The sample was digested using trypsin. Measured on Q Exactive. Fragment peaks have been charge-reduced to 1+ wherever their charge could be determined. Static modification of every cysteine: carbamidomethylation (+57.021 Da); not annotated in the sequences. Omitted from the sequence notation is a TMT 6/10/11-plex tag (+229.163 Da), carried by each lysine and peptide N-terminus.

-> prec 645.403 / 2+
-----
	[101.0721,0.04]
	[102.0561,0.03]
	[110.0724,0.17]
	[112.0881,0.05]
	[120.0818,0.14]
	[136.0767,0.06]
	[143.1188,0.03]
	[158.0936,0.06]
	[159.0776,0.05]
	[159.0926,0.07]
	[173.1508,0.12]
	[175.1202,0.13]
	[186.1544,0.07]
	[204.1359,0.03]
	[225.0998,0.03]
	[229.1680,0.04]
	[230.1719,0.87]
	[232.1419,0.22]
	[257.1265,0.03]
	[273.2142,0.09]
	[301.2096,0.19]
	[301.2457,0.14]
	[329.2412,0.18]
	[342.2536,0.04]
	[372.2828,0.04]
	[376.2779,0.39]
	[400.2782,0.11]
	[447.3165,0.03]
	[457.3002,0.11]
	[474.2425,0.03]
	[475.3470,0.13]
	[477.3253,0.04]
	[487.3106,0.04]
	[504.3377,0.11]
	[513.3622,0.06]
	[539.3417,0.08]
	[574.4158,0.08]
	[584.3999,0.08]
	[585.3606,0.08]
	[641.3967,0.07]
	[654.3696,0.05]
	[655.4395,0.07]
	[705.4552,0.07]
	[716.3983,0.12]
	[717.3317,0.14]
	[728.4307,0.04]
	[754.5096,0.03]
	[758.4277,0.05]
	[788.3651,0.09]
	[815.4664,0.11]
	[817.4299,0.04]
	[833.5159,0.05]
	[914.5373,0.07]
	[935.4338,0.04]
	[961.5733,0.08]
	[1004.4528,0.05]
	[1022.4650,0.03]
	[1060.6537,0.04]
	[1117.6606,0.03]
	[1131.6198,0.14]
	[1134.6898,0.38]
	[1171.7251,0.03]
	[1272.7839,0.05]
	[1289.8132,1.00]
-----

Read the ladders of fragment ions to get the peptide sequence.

Neutral precursor mass: 1288.791 Da, from m/z 645.403 at charge 2+.

y ladder from the C-terminus, baseline water + proton = 19.018:
y1 376.2779: +357.2601 = K(+229.16)
y2 475.3470: +99.0691 = V
y3 574.4158: +99.0688 = V
y4 705.4552: +131.0394 = M
y5 833.5159: +128.0607 = Q
y6 961.5733: +128.0574 = Q
Final y -> MH+: 328.23 = V with the terminal +229.16

b ladder, read from the N-terminal end, beginning with a proton (1.007):
b1 329.2412: +328.2339 = V with the terminal +229.16
b2 457.3002: +128.0590 = Q
b3 585.3606: +128.0604 = Q
b4 716.3983: +131.0377 = M
b5 815.4664: +99.0681 = V
b6 914.5373: +99.0709 = V
What remains between the final b ion and the whole peptide (MH+, less water)? 357.25 = K(+229.16)

The matched peptide reads VQQMVVK and has a calculated mass of 1288.794 Da.

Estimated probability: 0.99
Peak assignments: {"y1": 376.28, "y2": 475.35, "y3": 574.42, "y4": 705.46, "y5": 833.52, "y6": 961.57, "b1": 329.24, "b2": 457.30, "b3": 585.36, "b4": 716.40, "b5": 815.47, "b6": 914.54, "a1": 301.25, "p": 1289.81, "Imm-Q": 101.07, "tag ion": 230.17}